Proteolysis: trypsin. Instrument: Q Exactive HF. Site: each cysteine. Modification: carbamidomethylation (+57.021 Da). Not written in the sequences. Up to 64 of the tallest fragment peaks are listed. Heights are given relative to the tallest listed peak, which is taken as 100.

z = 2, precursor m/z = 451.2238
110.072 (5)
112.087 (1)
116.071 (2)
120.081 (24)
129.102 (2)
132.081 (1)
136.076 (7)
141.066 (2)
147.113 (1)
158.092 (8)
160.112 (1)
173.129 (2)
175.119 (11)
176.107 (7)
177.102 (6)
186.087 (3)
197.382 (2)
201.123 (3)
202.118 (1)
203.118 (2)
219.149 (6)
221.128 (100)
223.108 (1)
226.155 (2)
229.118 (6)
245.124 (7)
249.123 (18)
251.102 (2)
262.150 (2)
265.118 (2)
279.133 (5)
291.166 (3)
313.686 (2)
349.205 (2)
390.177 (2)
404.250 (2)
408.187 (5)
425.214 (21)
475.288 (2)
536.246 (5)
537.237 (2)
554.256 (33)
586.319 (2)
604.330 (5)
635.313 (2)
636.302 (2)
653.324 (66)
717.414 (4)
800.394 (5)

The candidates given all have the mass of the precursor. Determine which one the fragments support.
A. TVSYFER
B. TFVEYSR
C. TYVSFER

TFVEYSR, listed as B. Matched b and y ions stand at 3 for A, 7 for B and 3 for C.

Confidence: 99%
Peak annotations:
a2: 221.128
y5: 653.324
y4: 554.256
Imm-F: 120.081
y3: 425.214
b2: 249.123
y1: 175.119
y1-NH3: 158.092
y2-NH3: 245.124
Imm-Y: 136.076
int(VE): 229.118
y3-NH3: 408.187
y6: 800.394
y4-H2O: 536.246
int(VE-CO): 201.123
y2: 262.150
y5-NH3: 636.302
int(YS): 251.102
y5-H2O: 635.313
Imm-R-NH3: 112.087
int(YS-CO): 223.108